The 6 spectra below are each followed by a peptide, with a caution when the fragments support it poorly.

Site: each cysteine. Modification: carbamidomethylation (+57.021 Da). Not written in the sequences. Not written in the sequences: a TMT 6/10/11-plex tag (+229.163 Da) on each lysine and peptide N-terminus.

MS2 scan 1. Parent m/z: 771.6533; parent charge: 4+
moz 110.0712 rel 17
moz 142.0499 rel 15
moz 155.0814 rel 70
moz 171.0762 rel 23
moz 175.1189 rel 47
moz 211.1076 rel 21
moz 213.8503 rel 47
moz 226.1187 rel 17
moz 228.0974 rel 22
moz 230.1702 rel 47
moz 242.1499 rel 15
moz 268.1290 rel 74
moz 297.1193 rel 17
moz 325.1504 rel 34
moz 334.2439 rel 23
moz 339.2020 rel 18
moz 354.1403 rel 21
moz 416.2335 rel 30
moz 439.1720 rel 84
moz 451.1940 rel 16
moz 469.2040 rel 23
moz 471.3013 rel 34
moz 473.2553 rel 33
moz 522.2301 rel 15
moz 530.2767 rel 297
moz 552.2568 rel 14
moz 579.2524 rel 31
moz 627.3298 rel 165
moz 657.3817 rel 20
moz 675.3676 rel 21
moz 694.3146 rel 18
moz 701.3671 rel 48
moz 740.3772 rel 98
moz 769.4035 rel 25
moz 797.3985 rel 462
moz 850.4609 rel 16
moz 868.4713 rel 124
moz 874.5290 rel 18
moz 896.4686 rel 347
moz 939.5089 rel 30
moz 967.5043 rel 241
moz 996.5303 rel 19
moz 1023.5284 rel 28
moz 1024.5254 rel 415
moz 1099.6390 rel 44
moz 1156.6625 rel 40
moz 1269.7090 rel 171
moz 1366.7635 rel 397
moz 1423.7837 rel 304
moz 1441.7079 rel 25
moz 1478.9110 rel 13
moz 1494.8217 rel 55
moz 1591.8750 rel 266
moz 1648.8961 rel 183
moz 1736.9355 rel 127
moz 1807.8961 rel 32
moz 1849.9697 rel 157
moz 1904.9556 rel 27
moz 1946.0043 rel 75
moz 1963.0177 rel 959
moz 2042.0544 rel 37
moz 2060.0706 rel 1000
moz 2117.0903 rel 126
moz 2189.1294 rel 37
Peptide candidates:
* GEGGPP[Oxidation]GVAGPP[Oxidation]GGSGPAGPP[Oxidation]GPQGVKGER	70%
What each peak is:
moz 110.0712 rel 17 assignment ?
moz 142.0499 rel 15 assignment ?
moz 155.0814 rel 70 assignment internal-GP
moz 171.0762 rel 23 assignment internal-P[Oxidation]G
moz 175.1189 rel 47 assignment y1
moz 211.1076 rel 21 assignment internal-PP[Oxidation]
moz 213.8503 rel 47 assignment ?
moz 226.1187 rel 17 assignment internal-PQ
moz 228.0974 rel 22 assignment internal-P[Oxidation]GG
moz 230.1702 rel 47 assignment whole tag
moz 242.1499 rel 15 assignment ?
moz 268.1290 rel 74 assignment internal-GPP[Oxidation]
moz 297.1193 rel 17 assignment ?
moz 325.1504 rel 34 assignment internal-GGPP[Oxidation]
moz 334.2439 rel 23 assignment ?
moz 339.2020 rel 18 assignment ?
moz 354.1403 rel 21 assignment ?
moz 416.2335 rel 30 assignment b2
moz 439.1720 rel 84 assignment ?
moz 451.1940 rel 16 assignment ?
moz 469.2040 rel 23 assignment internal-PP[Oxidation]GGSG
moz 471.3013 rel 34 assignment ?
moz 473.2553 rel 33 assignment b3
moz 522.2301 rel 15 assignment ?
moz 530.2767 rel 297 assignment b4
moz 552.2568 rel 14 assignment ?
moz 579.2524 rel 31 assignment ?
moz 627.3298 rel 165 assignment b5
moz 657.3817 rel 20 assignment ?
moz 675.3676 rel 21 assignment y11-NH3++
moz 694.3146 rel 18 assignment ?
moz 701.3671 rel 48 assignment ?
moz 740.3772 rel 98 assignment b6
moz 769.4035 rel 25 assignment a7
moz 797.3985 rel 462 assignment b7
moz 850.4609 rel 16 assignment ?
moz 868.4713 rel 124 assignment y16++
moz 874.5290 rel 18 assignment y6
moz 896.4686 rel 347 assignment b8
moz 939.5089 rel 30 assignment a9
moz 967.5043 rel 241 assignment b9
moz 996.5303 rel 19 assignment a10
moz 1023.5284 rel 28 assignment ?
moz 1024.5254 rel 415 assignment b10
moz 1099.6390 rel 44 assignment y8
moz 1156.6625 rel 40 assignment y9
moz 1269.7090 rel 171 assignment y10
moz 1366.7635 rel 397 assignment y11
moz 1423.7837 rel 304 assignment y12
moz 1441.7079 rel 25 assignment ?
moz 1478.9110 rel 13 assignment ?
moz 1494.8217 rel 55 assignment y13
moz 1591.8750 rel 266 assignment y14
moz 1648.8961 rel 183 assignment y15
moz 1736.9355 rel 127 assignment ?
moz 1807.8961 rel 32 assignment ?
moz 1849.9697 rel 157 assignment y18
moz 1904.9556 rel 27 assignment ?
moz 1946.0043 rel 75 assignment y19-NH3
moz 1963.0177 rel 959 assignment y19
moz 2042.0544 rel 37 assignment y20-H2O
moz 2060.0706 rel 1000 assignment y20
moz 2117.0903 rel 126 assignment y21
moz 2189.1294 rel 37 assignment ?

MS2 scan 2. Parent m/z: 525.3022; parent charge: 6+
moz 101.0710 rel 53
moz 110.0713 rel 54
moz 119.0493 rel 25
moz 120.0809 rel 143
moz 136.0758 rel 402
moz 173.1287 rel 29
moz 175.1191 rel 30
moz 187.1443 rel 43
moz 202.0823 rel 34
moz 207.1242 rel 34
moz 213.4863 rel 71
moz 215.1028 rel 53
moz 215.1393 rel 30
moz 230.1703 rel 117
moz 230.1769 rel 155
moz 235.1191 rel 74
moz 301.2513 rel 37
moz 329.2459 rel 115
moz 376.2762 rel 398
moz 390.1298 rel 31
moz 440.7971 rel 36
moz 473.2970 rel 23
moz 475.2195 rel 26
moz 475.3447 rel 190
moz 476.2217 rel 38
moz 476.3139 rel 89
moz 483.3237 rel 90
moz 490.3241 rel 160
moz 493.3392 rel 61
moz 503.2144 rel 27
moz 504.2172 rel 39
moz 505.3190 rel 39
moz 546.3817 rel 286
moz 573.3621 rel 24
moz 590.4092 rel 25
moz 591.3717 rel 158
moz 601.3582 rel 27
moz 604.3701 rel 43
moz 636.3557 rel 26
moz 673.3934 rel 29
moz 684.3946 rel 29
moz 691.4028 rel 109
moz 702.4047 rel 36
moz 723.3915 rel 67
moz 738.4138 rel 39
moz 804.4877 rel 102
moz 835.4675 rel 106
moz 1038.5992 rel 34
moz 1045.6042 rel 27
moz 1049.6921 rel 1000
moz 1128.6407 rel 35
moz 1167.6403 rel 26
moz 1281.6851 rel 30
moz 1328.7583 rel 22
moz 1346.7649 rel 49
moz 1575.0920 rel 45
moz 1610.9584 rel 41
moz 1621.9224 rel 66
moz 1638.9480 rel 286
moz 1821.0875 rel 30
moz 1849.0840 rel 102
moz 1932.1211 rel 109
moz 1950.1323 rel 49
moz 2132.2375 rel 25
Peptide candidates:
* VFQSLPHENKPLTLSNYQTNK via the M+1 peak	98%
Cleavages seen: 13 of 20
Order not fixed by the main ion series: V1-F2, P6-H7, P11-L12, L14-Q18
What each peak is:
moz 101.0710 rel 53 assignment imm. Q
moz 110.0713 rel 54 assignment imm. H
moz 119.0493 rel 25 assignment ?
moz 120.0809 rel 143 assignment imm. F
moz 136.0758 rel 402 assignment imm. Y
moz 173.1287 rel 29 assignment ?
moz 175.1191 rel 30 assignment ?
moz 187.1443 rel 43 assignment internal-LT-CO
moz 202.0823 rel 34 assignment internal-SN
moz 207.1242 rel 34 assignment internal-PH-CO
moz 213.4863 rel 71 assignment ?
moz 215.1028 rel 53 assignment ?
moz 215.1393 rel 30 assignment internal-LT
moz 230.1703 rel 117 assignment whole tag
moz 230.1769 rel 155 assignment ?
moz 235.1191 rel 74 assignment internal-PH
moz 301.2513 rel 37 assignment ?
moz 329.2459 rel 115 assignment ?
moz 376.2762 rel 398 assignment y1
moz 390.1298 rel 31 assignment ?
moz 440.7971 rel 36 assignment ?
moz 473.2970 rel 23 assignment y2-NH3
moz 475.2195 rel 26 assignment ?
moz 475.3447 rel 190 assignment ?
moz 476.2217 rel 38 assignment ?
moz 476.3139 rel 89 assignment b2
moz 483.3237 rel 90 assignment ?
moz 490.3241 rel 160 assignment y2
moz 493.3392 rel 61 assignment ?
moz 503.2144 rel 27 assignment ?
moz 504.2172 rel 39 assignment ?
moz 505.3190 rel 39 assignment ?
moz 546.3817 rel 286 assignment ?
moz 573.3621 rel 24 assignment y3-H2O
moz 590.4092 rel 25 assignment ?
moz 591.3717 rel 158 assignment y3
moz 601.3582 rel 27 assignment internal-ENK
moz 604.3701 rel 43 assignment b3
moz 636.3557 rel 26 assignment ?
moz 673.3934 rel 29 assignment b4-H2O
moz 684.3946 rel 29 assignment ?
moz 691.4028 rel 109 assignment b4
moz 702.4047 rel 36 assignment y4-NH3
moz 723.3915 rel 67 assignment ?
moz 738.4138 rel 39 assignment internal-HENK
moz 804.4877 rel 102 assignment b5
moz 835.4675 rel 106 assignment internal-PHENK
moz 1038.5992 rel 34 assignment b7
moz 1045.6042 rel 27 assignment ?
moz 1049.6921 rel 1000 assignment ?
moz 1128.6407 rel 35 assignment ?
moz 1167.6403 rel 26 assignment b8
moz 1281.6851 rel 30 assignment b9
moz 1328.7583 rel 22 assignment ?
moz 1346.7649 rel 49 assignment ?
moz 1575.0920 rel 45 assignment ?
moz 1610.9584 rel 41 assignment a10
moz 1621.9224 rel 66 assignment b10-NH3
moz 1638.9480 rel 286 assignment b10
moz 1821.0875 rel 30 assignment a12
moz 1849.0840 rel 102 assignment b12
moz 1932.1211 rel 109 assignment b13-H2O
moz 1950.1323 rel 49 assignment b13
moz 2132.2375 rel 25 assignment b15-H2O

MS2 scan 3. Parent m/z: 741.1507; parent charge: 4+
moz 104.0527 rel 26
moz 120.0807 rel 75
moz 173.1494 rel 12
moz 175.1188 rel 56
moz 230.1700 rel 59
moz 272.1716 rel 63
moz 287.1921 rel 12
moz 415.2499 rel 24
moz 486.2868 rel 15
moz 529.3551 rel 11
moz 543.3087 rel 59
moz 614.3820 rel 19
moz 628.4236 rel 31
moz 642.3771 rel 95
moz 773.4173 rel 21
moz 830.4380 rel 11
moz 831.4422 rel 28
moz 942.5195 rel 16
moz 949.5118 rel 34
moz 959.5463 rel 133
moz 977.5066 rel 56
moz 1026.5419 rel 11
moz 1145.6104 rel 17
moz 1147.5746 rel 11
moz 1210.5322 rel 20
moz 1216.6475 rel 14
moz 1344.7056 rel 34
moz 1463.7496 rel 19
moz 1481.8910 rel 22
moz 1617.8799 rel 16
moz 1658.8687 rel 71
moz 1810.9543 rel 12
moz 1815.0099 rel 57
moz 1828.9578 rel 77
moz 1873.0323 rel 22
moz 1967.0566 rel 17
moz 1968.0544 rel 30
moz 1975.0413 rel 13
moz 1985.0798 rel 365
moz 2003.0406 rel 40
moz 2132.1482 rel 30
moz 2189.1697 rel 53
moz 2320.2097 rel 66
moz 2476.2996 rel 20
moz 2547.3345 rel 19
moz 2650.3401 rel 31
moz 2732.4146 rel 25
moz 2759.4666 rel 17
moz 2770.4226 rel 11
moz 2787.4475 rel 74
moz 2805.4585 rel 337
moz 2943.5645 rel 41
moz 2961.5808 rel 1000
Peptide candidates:
* GQAGVMGFP[Oxidation]GP[Oxidation]KGAAGEP[Oxidation]GKAGER	75%
What each peak is:
moz 104.0527 rel 26 assignment imm. M
moz 120.0807 rel 75 assignment imm. F
moz 173.1494 rel 12 assignment ?
moz 175.1188 rel 56 assignment y1
moz 230.1700 rel 59 assignment whole tag
moz 272.1716 rel 63 assignment ?
moz 287.1921 rel 12 assignment b1
moz 415.2499 rel 24 assignment b2
moz 486.2868 rel 15 assignment b3
moz 529.3551 rel 11 assignment ?
moz 543.3087 rel 59 assignment b4
moz 614.3820 rel 19 assignment a5
moz 628.4236 rel 31 assignment ?
moz 642.3771 rel 95 assignment b5
moz 773.4173 rel 21 assignment b6
moz 830.4380 rel 11 assignment b7
moz 831.4422 rel 28 assignment ?
moz 942.5195 rel 16 assignment y7-NH3
moz 949.5118 rel 34 assignment a8
moz 959.5463 rel 133 assignment y7
moz 977.5066 rel 56 assignment b8
moz 1026.5419 rel 11 assignment ?
moz 1145.6104 rel 17 assignment y9
moz 1147.5746 rel 11 assignment b10
moz 1210.5322 rel 20 assignment ?
moz 1216.6475 rel 14 assignment y10
moz 1344.7056 rel 34 assignment y12
moz 1463.7496 rel 19 assignment ?
moz 1481.8910 rel 22 assignment ?
moz 1617.8799 rel 16 assignment b12
moz 1658.8687 rel 71 assignment ?
moz 1810.9543 rel 12 assignment ?
moz 1815.0099 rel 57 assignment y14
moz 1828.9578 rel 77 assignment ?
moz 1873.0323 rel 22 assignment ?
moz 1967.0566 rel 17 assignment y16-H2O
moz 1968.0544 rel 30 assignment y16-NH3
moz 1975.0413 rel 13 assignment a17
moz 1985.0798 rel 365 assignment y16
moz 2003.0406 rel 40 assignment b17
moz 2132.1482 rel 30 assignment y17
moz 2189.1697 rel 53 assignment y18
moz 2320.2097 rel 66 assignment y19
moz 2476.2996 rel 20 assignment y21
moz 2547.3345 rel 19 assignment y22
moz 2650.3401 rel 31 assignment ?
moz 2732.4146 rel 25 assignment ?
moz 2759.4666 rel 17 assignment a23
moz 2770.4226 rel 11 assignment b23-NH3
moz 2787.4475 rel 74 assignment b23
moz 2805.4585 rel 337 assignment ?
moz 2943.5645 rel 41 assignment ?
moz 2961.5808 rel 1000 assignment precursor

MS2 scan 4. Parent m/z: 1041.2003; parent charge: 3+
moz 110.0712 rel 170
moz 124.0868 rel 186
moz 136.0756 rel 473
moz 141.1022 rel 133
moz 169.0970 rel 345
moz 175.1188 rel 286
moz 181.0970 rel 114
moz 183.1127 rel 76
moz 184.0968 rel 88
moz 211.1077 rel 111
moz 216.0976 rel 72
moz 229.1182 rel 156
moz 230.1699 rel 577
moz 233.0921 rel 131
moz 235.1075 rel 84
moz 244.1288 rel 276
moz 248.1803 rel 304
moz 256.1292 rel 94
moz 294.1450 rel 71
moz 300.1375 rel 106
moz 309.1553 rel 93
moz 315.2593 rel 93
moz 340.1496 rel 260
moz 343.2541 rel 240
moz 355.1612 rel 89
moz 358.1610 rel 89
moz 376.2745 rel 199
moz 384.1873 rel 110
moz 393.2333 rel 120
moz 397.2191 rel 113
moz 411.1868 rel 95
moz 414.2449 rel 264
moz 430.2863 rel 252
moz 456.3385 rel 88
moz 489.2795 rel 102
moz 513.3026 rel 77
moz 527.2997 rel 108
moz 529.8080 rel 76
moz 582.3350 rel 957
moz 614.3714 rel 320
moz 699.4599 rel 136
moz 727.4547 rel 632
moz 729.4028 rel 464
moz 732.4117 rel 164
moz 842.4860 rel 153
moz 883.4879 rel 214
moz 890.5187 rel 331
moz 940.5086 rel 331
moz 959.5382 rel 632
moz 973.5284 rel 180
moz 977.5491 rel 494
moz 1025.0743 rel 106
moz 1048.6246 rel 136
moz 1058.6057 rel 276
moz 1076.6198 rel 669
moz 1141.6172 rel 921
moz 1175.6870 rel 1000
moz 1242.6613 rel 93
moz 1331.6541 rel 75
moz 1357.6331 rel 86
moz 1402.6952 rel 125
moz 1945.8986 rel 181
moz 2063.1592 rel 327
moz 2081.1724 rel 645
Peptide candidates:
* LSPSLYSVVPASQCCTPAMLFPAPAAR via the M+1 peak	99%
Cleavages seen: 17 of 26
Order not fixed by the main ion series: P3-S4, P10-C14, P17-A18, P22-A23, P24-A26
What each peak is:
moz 110.0712 rel 170 assignment ?
moz 124.0868 rel 186 assignment ?
moz 136.0756 rel 473 assignment imm. Y
moz 141.1022 rel 133 assignment internal-PA-CO
moz 169.0970 rel 345 assignment internal-PA
moz 175.1188 rel 286 assignment y1
moz 181.0970 rel 114 assignment ?
moz 183.1127 rel 76 assignment ?
moz 184.0968 rel 88 assignment ?
moz 211.1077 rel 111 assignment ?
moz 216.0976 rel 72 assignment internal-SQ
moz 229.1182 rel 156 assignment ?
moz 230.1699 rel 577 assignment whole tag
moz 233.0921 rel 131 assignment ?
moz 235.1075 rel 84 assignment ?
moz 244.1288 rel 276 assignment ?
moz 248.1803 rel 304 assignment ?
moz 256.1292 rel 94 assignment internal-PAS
moz 294.1450 rel 71 assignment ?
moz 300.1375 rel 106 assignment internal-PAM
moz 309.1553 rel 93 assignment ?
moz 315.2593 rel 93 assignment a1
moz 340.1496 rel 260 assignment ?
moz 343.2541 rel 240 assignment b1
moz 355.1612 rel 89 assignment ?
moz 358.1610 rel 89 assignment ?
moz 376.2745 rel 199 assignment ?
moz 384.1873 rel 110 assignment internal-PASQ
moz 393.2333 rel 120 assignment ?
moz 397.2191 rel 113 assignment y4-NH3
moz 411.1868 rel 95 assignment ?
moz 414.2449 rel 264 assignment y4
moz 430.2863 rel 252 assignment b2
moz 456.3385 rel 88 assignment ?
moz 489.2795 rel 102 assignment ?
moz 513.3026 rel 77 assignment ?
moz 527.2997 rel 108 assignment ?
moz 529.8080 rel 76 assignment ?
moz 582.3350 rel 957 assignment y6
moz 614.3714 rel 320 assignment b4
moz 699.4599 rel 136 assignment a5
moz 727.4547 rel 632 assignment b5
moz 729.4028 rel 464 assignment y7
moz 732.4117 rel 164 assignment ?
moz 842.4860 rel 153 assignment y8
moz 883.4879 rel 214 assignment ?
moz 890.5187 rel 331 assignment b6
moz 940.5086 rel 331 assignment ?
moz 959.5382 rel 632 assignment b7-H2O
moz 973.5284 rel 180 assignment y9
moz 977.5491 rel 494 assignment b7
moz 1025.0743 rel 106 assignment ?
moz 1048.6246 rel 136 assignment a8
moz 1058.6057 rel 276 assignment b8-H2O
moz 1076.6198 rel 669 assignment b8
moz 1141.6172 rel 921 assignment y11
moz 1175.6870 rel 1000 assignment b9
moz 1242.6613 rel 93 assignment y12
moz 1331.6541 rel 75 assignment ?
moz 1357.6331 rel 86 assignment ?
moz 1402.6952 rel 125 assignment y13
moz 1945.8986 rel 181 assignment y18
moz 2063.1592 rel 327 assignment ?
moz 2081.1724 rel 645 assignment ?

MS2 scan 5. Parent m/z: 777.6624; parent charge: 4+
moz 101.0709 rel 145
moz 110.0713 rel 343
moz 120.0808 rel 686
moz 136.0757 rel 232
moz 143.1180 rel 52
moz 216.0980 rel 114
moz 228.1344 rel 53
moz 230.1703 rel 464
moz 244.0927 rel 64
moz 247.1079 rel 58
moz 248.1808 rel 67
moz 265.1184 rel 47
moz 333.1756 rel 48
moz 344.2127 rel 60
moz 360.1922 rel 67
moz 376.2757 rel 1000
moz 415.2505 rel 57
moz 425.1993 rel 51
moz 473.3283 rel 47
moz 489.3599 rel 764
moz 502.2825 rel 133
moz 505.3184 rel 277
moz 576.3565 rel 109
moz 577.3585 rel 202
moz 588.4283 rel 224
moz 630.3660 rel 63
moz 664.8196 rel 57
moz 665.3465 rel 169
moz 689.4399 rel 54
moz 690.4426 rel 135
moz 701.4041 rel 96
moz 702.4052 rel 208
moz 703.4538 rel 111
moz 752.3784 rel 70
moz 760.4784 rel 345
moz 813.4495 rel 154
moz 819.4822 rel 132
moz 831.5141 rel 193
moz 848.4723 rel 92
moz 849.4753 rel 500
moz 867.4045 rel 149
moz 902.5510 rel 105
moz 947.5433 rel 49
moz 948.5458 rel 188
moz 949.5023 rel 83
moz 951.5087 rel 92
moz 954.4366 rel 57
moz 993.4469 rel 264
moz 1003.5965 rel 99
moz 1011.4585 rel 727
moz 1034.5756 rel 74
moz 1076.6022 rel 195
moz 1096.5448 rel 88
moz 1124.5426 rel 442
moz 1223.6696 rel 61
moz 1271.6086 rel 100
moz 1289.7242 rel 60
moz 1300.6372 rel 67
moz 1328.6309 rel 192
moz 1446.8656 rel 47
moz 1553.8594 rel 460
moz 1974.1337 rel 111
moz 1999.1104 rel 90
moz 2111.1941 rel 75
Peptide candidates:
* NASYSDSGLFGIYTISQATAAGDVIK	99%
Cleavages seen: 20 of 25
Order not fixed by the main ion series: I12-I15, S16-A18
What each peak is:
moz 101.0709 rel 145 assignment imm. Q
moz 110.0713 rel 343 assignment ?
moz 120.0808 rel 686 assignment imm. F
moz 136.0757 rel 232 assignment imm. Y
moz 143.1180 rel 52 assignment ?
moz 216.0980 rel 114 assignment internal-SQ
moz 228.1344 rel 53 assignment ?
moz 230.1703 rel 464 assignment whole tag
moz 244.0927 rel 64 assignment internal-AGD
moz 247.1079 rel 58 assignment internal-YT-H2O
moz 248.1808 rel 67 assignment ?
moz 265.1184 rel 47 assignment internal-YT
moz 333.1756 rel 48 assignment ?
moz 344.2127 rel 60 assignment b1
moz 360.1922 rel 67 assignment ?
moz 376.2757 rel 1000 assignment y1
moz 415.2505 rel 57 assignment b2
moz 425.1993 rel 51 assignment ?
moz 473.3283 rel 47 assignment ?
moz 489.3599 rel 764 assignment y2
moz 502.2825 rel 133 assignment b3
moz 505.3184 rel 277 assignment ?
moz 576.3565 rel 109 assignment ?
moz 577.3585 rel 202 assignment ?
moz 588.4283 rel 224 assignment y3
moz 630.3660 rel 63 assignment ?
moz 664.8196 rel 57 assignment ?
moz 665.3465 rel 169 assignment b4
moz 689.4399 rel 54 assignment ?
moz 690.4426 rel 135 assignment ?
moz 701.4041 rel 96 assignment ?
moz 702.4052 rel 208 assignment ?
moz 703.4538 rel 111 assignment y4
moz 752.3784 rel 70 assignment b5
moz 760.4784 rel 345 assignment y5
moz 813.4495 rel 154 assignment ?
moz 819.4822 rel 132 assignment ?
moz 831.5141 rel 193 assignment y6
moz 848.4723 rel 92 assignment ?
moz 849.4753 rel 500 assignment ?
moz 867.4045 rel 149 assignment b6
moz 902.5510 rel 105 assignment y7
moz 947.5433 rel 49 assignment ?
moz 948.5458 rel 188 assignment ?
moz 949.5023 rel 83 assignment ?
moz 951.5087 rel 92 assignment ?
moz 954.4366 rel 57 assignment b7
moz 993.4469 rel 264 assignment b8-H2O
moz 1003.5965 rel 99 assignment y8
moz 1011.4585 rel 727 assignment b8
moz 1034.5756 rel 74 assignment ?
moz 1076.6022 rel 195 assignment ?
moz 1096.5448 rel 88 assignment a9
moz 1124.5426 rel 442 assignment b9
moz 1223.6696 rel 61 assignment ?
moz 1271.6086 rel 100 assignment b10
moz 1289.7242 rel 60 assignment y11
moz 1300.6372 rel 67 assignment a11
moz 1328.6309 rel 192 assignment b11
moz 1446.8656 rel 47 assignment ?
moz 1553.8594 rel 460 assignment ?
moz 1974.1337 rel 111 assignment ?
moz 1999.1104 rel 90 assignment ?
moz 2111.1941 rel 75 assignment ?

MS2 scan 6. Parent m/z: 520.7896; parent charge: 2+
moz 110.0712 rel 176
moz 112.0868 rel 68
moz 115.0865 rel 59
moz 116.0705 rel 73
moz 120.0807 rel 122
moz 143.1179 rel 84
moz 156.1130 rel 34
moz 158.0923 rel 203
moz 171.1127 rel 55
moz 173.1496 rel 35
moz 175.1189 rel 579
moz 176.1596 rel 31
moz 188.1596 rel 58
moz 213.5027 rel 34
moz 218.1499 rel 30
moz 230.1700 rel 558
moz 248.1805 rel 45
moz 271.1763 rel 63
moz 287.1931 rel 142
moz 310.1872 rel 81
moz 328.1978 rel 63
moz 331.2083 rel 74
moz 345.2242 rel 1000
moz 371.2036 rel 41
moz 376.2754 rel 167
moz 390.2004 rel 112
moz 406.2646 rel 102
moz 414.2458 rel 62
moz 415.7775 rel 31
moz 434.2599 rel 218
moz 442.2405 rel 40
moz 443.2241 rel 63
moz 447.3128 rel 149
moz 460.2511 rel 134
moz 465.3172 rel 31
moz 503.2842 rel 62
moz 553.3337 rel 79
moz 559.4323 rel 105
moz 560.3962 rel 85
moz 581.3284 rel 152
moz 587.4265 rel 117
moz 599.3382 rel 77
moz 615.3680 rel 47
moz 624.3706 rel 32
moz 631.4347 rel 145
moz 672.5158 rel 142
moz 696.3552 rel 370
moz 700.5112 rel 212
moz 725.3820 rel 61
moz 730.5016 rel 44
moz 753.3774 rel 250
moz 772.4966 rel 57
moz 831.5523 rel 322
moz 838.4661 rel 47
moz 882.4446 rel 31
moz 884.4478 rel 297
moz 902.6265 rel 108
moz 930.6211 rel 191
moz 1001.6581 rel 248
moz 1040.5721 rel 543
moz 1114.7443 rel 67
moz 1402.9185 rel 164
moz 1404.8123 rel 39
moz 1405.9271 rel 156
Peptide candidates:
* GFFN[Deamidated]GLR	99%
Cleavages seen: 6 of 6
Order not fixed by the main ion series: none
What each peak is:
moz 110.0712 rel 176 assignment ?
moz 112.0868 rel 68 assignment imm. R-NH3
moz 115.0865 rel 59 assignment ?
moz 116.0705 rel 73 assignment ?
moz 120.0807 rel 122 assignment imm. F
moz 143.1179 rel 84 assignment ?
moz 156.1130 rel 34 assignment ?
moz 158.0923 rel 203 assignment y1-NH3
moz 171.1127 rel 55 assignment ?
moz 173.1496 rel 35 assignment ?
moz 175.1189 rel 579 assignment y1
moz 176.1596 rel 31 assignment ?
moz 188.1596 rel 58 assignment ?
moz 213.5027 rel 34 assignment ?
moz 218.1499 rel 30 assignment ?
moz 230.1700 rel 558 assignment whole tag
moz 248.1805 rel 45 assignment ?
moz 271.1763 rel 63 assignment y2-NH3
moz 287.1931 rel 142 assignment b1
moz 310.1872 rel 81 assignment ?
moz 328.1978 rel 63 assignment y3-NH3
moz 331.2083 rel 74 assignment ?
moz 345.2242 rel 1000 assignment y3
moz 371.2036 rel 41 assignment ?
moz 376.2754 rel 167 assignment ?
moz 390.2004 rel 112 assignment ?
moz 406.2646 rel 102 assignment a2
moz 414.2458 rel 62 assignment ?
moz 415.7775 rel 31 assignment ?
moz 434.2599 rel 218 assignment b2
moz 442.2405 rel 40 assignment y4-H2O
moz 443.2241 rel 63 assignment y4-NH3
moz 447.3128 rel 149 assignment ?
moz 460.2511 rel 134 assignment y4
moz 465.3172 rel 31 assignment ?
moz 503.2842 rel 62 assignment ?
moz 553.3337 rel 79 assignment a3
moz 559.4323 rel 105 assignment ?
moz 560.3962 rel 85 assignment ?
moz 581.3284 rel 152 assignment b3
moz 587.4265 rel 117 assignment ?
moz 599.3382 rel 77 assignment ?
moz 615.3680 rel 47 assignment ?
moz 624.3706 rel 32 assignment ?
moz 631.4347 rel 145 assignment ?
moz 672.5158 rel 142 assignment ?
moz 696.3552 rel 370 assignment b4
moz 700.5112 rel 212 assignment ?
moz 725.3820 rel 61 assignment a5
moz 730.5016 rel 44 assignment ?
moz 753.3774 rel 250 assignment b5
moz 772.4966 rel 57 assignment ?
moz 831.5523 rel 322 assignment ?
moz 838.4661 rel 47 assignment ?
moz 882.4446 rel 31 assignment ?
moz 884.4478 rel 297 assignment ?
moz 902.6265 rel 108 assignment ?
moz 930.6211 rel 191 assignment ?
moz 1001.6581 rel 248 assignment ?
moz 1040.5721 rel 543 assignment precursor
moz 1114.7443 rel 67 assignment ?
moz 1402.9185 rel 164 assignment ?
moz 1404.8123 rel 39 assignment ?
moz 1405.9271 rel 156 assignment ?

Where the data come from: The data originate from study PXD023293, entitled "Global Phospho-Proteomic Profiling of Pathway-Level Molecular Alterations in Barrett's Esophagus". organism=Homo sapiens. Pilot study mapping proteome and phosphoproteome changes in Barrett's esophagus lesions versus paired adjacent normal squamous tissue and biopsies from non-Barrett's patients. Two cohorts of ten biopsies each (discovery, deeply fractionated; validation, shallow) were TMT-multiplexed, with phosphopeptide enrichment. enzyme=trypsin. The mass spectrometer was Q Exactive HF-X. Note that fragments of known charge are reported as if singly charged.